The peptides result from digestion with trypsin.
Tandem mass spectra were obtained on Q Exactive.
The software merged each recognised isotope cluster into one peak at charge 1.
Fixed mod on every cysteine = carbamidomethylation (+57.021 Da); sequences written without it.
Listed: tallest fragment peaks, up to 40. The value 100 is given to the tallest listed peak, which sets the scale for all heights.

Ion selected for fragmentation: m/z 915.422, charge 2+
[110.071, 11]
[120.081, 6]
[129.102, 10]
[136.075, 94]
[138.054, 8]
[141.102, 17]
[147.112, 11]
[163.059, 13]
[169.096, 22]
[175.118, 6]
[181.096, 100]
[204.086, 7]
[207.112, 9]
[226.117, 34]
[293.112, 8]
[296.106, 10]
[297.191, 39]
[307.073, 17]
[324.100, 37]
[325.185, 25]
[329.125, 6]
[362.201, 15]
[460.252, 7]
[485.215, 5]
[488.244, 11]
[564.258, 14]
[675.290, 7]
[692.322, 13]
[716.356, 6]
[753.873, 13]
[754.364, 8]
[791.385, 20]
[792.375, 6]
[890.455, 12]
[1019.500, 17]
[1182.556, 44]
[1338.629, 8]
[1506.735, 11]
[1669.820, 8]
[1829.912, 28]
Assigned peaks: y1+ (147.11); y4+ (362.20); y6+ (564.26); y7+ (692.32); y8+ (791.39); y9+ (890.46); y10+ (1019.50); y11+ (1182.56); y15+ (1506.74); y15++ (753.87); b2+ (324.10); y1-H2O+ (129.10); y7-NH3+ (675.29); a2+ (296.11); int(PA-CO) (141.10); int(PA) (169.10); int(PAG) (226.12); int(YE) (293.11); int(PAGV) (325.19); int(CPA) (329.13); immonium Y (136.08)
Shortlist:
- YCPAGVYEVVQSDSGAK 99%
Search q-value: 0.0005 | Order taken from the database: Y1-C2, P3-V6, S12-D13, S14-A16